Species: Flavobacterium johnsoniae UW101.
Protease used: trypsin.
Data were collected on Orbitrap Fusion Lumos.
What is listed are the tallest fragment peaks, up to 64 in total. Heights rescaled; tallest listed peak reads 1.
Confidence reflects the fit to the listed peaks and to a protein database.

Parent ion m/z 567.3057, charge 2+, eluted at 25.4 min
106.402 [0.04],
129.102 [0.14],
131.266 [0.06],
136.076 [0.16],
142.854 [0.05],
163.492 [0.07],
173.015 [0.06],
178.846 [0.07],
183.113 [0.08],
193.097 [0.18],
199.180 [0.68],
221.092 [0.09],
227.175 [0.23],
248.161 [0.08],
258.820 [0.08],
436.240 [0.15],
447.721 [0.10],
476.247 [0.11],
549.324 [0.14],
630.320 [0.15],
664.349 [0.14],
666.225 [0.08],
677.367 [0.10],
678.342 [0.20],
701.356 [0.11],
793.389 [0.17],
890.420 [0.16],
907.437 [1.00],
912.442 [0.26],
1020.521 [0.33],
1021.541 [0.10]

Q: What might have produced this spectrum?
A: ILNEDLSTTK (99%)

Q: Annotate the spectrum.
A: y1-H2O = 129.102; a2 = 199.180; b2 = 227.175; y2 = 248.161; y4 = 436.240; y5 = 549.324; y6 = 664.349; y7 = 793.389; y8 = 907.437; y9 = 1020.521

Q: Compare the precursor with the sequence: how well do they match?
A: The deviation from the calculated m/z of 567.3061 is -0.6 ppm.

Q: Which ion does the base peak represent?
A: At m/z 907.437 the ion is y8, which denotes the last 8 residues (NEDLSTTK), charge 1+.